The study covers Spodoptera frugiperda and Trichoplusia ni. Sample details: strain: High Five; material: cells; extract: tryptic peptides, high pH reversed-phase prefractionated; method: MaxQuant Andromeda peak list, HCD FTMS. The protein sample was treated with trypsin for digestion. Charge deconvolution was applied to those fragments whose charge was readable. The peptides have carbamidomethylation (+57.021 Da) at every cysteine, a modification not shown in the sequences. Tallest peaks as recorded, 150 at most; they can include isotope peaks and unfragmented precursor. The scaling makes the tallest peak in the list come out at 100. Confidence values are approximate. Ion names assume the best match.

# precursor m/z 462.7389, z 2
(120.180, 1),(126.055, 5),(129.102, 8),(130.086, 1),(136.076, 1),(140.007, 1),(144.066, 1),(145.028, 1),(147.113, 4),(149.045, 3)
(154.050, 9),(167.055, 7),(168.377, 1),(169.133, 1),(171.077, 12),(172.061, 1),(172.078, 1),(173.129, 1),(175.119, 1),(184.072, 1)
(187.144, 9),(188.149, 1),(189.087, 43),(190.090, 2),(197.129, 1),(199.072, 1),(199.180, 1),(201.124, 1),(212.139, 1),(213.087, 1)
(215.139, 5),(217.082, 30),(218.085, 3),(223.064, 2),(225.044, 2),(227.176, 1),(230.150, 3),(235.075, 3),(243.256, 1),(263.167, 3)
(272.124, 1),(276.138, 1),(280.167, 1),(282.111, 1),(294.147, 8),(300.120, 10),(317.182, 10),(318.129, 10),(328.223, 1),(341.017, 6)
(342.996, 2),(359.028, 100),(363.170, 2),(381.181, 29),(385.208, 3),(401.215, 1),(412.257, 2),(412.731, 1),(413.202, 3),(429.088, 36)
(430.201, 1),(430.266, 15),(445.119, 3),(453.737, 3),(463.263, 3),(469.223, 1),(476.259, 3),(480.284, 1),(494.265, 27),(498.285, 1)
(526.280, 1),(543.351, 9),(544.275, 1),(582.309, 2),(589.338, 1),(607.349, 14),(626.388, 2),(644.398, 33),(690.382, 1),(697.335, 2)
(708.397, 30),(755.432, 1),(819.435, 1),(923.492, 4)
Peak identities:
- y1-H2O+, 129.10
- y1-NH3+, 130.09
- y1+, 147.11
- internal LS-CO, 173.13
- internal TL-CO, 187.14
- internal TL-CO iso1, 188.15
- a2+, 189.09
- a2+ iso1, 190.09
- internal TL-H2O, 197.13
- b2-H2O+, 199.07
- internal LL-CO, 199.18
- internal LS, 201.12
- internal TL, 215.14
- b2+, 217.08
- b2+ iso1, 218.09
- internal LL, 227.18
- y2-CH4SO+, 230.15
- internal SM[Oxidation], 235.08
- y2-H2O+, 276.14
- y2+, 294.15
- b3-H2O+, 300.12
- y3-CH4SO+, 317.18
- b3+, 318.13
- internal TLL, 328.22
- y3-H2O+, 363.17
- y3+, 381.18
- b4-H2O+, 413.20
- y4-CH4SO+, 430.27
- parent-H2O++, 453.74
- y4-H2O+, 476.26
- y4+, 494.27
- y5-CH4SO+, 543.35
- y5-H2O+, 589.34
- y5+, 607.35
- y6-CH4SO+, 644.40
- y6-H2O+, 690.38
- y6+, 708.40
- y7-H2O+, 819.44
First choice: SETLLSM[Oxidation]K
Confidence: 99%
Modified residues: oxidation on M7 | Elemental formula: C38H69N9O15S | Theoretical neutral mass: 923.4634 Da | Bond coverage: 6 of 7 | Protein match: Programmed cell death protein 4 (LOC113492296, A0A7E5VB81) | Position in protein: 273-280 | Protein's organism: Trichoplusia ni